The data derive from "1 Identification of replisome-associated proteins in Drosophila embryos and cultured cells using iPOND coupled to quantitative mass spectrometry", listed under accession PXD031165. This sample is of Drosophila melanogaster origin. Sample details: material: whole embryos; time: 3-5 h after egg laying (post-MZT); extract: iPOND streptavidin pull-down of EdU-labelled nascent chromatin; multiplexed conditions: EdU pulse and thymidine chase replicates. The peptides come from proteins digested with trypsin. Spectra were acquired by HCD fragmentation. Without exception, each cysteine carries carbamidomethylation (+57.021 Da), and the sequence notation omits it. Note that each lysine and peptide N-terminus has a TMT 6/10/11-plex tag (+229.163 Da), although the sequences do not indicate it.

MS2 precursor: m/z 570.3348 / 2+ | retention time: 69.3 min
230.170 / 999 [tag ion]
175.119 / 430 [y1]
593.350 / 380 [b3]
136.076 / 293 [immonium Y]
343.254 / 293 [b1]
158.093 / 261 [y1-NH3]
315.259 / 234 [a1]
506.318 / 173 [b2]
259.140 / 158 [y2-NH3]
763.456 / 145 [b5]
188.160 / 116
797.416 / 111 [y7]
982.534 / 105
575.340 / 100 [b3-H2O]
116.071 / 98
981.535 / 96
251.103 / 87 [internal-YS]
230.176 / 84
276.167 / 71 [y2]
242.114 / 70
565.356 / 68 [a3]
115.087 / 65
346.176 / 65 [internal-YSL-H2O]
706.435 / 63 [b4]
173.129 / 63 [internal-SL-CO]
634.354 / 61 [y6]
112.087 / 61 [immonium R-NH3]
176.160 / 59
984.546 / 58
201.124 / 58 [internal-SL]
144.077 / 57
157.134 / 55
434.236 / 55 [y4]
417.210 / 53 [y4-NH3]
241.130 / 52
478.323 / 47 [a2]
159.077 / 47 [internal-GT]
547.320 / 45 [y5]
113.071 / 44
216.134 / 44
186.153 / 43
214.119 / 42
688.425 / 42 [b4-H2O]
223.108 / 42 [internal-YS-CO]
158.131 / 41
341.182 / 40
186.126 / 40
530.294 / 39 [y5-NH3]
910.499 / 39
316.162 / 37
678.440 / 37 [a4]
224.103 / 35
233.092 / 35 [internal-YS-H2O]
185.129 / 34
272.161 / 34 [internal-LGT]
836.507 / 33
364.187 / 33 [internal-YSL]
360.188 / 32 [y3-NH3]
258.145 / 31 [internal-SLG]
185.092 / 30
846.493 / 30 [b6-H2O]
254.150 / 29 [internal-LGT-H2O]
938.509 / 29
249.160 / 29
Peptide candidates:
1) IYSLGTTR, probability 0.99
Mods: only the fixed ones | Elemental formula: C48[13C]4H87N12[15N]O15 | Mass error: +0.1 ppm | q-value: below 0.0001 | Observed mass: 1138.655 Da